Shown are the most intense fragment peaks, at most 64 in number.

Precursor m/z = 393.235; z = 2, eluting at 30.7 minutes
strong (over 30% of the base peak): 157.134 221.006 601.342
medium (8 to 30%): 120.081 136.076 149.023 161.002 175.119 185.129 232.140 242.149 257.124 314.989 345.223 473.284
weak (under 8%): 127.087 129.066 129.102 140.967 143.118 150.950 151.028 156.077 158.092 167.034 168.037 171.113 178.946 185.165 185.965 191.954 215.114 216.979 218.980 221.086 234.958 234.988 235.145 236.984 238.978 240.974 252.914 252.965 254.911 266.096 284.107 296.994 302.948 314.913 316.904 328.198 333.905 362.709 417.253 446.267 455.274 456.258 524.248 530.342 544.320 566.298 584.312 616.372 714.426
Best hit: ALGAQLGR [high]
Mods: none; Elemental formula: C33H60N12O10; Share of listed intensity explained: 56%; Backbone bonds with an ion: 7 of 7; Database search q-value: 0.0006; Observed mass: 784.455 Da
Peaks accounted for:
175.119: y1
232.140: y2
345.223: y3
473.284: y4
544.320: y5
601.342: y6
714.426: y7
185.129: b2
242.149: b3
158.092: y1-NH3
215.114: y2-NH3
328.198: y3-NH3
455.274: y4-H2O
456.258: y4-NH3
584.312: y6-NH3
157.134: a2
129.066: int GA
143.118: int LG-CO
171.113: int LG
257.124: int GAQ

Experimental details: Proteins were cut into peptides with trypsin.